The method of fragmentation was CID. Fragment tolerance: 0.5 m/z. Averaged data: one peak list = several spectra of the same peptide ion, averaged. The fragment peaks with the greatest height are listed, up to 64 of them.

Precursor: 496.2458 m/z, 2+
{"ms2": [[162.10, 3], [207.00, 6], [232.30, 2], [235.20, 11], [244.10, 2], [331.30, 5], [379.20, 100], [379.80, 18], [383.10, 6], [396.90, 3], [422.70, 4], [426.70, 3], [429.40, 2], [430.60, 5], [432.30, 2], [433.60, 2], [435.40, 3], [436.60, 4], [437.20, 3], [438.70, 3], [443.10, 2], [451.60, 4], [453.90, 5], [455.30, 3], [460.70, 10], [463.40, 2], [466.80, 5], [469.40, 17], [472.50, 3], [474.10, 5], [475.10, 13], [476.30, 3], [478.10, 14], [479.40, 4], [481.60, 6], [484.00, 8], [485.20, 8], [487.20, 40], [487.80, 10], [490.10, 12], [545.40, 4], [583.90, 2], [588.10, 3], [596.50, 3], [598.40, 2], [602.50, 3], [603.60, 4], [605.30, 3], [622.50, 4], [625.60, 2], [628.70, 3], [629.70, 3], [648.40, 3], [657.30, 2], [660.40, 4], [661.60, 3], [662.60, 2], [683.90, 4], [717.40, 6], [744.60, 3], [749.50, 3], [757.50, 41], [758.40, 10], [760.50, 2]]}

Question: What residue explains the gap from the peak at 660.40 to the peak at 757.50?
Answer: The residue mass of proline (P) is 97.05, which matches the gap of 97.10.

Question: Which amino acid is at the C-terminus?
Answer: Arginine (R)

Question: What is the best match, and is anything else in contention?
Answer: FSPDDVVGR
Confidence in the match: 99%

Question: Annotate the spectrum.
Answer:
m/z 232.30: y2
m/z 235.20: b2
m/z 331.30: y3
m/z 379.20: y7^2+
m/z 487.20: p-H2O^2+
m/z 545.40: y5
m/z 660.40: y6
m/z 757.50: y7
m/z 758.40: y7 iso1
m/z 760.50: b7

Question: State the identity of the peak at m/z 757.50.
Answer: m/z 757.50 is y7: the last 7 residues (PDDVVGR), charge 1+.

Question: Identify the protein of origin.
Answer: Meiotically up-regulated gene 190 protein (mug190, Q9USG8), residues 548 to 556.